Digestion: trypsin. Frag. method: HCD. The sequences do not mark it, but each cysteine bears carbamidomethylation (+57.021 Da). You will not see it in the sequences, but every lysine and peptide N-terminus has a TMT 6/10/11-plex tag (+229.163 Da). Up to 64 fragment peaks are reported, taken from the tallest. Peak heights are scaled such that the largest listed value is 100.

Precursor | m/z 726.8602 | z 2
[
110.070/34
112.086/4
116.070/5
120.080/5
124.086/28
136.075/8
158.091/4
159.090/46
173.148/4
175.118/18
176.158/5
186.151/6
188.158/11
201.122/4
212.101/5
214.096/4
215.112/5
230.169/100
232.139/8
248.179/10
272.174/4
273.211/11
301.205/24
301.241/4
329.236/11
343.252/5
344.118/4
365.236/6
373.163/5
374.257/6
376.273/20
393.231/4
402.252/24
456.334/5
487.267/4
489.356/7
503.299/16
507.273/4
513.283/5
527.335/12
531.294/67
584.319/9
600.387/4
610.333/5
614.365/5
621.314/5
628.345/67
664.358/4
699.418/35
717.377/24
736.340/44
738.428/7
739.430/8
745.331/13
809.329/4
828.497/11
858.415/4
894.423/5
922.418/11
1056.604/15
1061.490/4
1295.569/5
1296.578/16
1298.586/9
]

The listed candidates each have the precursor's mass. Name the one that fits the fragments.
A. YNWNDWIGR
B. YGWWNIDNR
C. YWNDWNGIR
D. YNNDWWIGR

D fits best. A count of matched b and y ions gives 6 for A, 2 for B, 2 for C and 8 for D.

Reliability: 99%
Peak assignments: 175.118 (y1); 232.139 (y2); 717.377 (y5); 393.231 (b1); 507.273 (b2); 621.314 (b3); 736.340 (b4); 922.418 (b5); 158.091 (y1-NH3); 215.112 (y2-NH3); 365.236 (a1); 894.423 (a5); 344.118 (internal-NND); 112.086 (immonium R-NH3); 136.075 (immonium Y); 159.090 (immonium W); 230.169 (tag ion)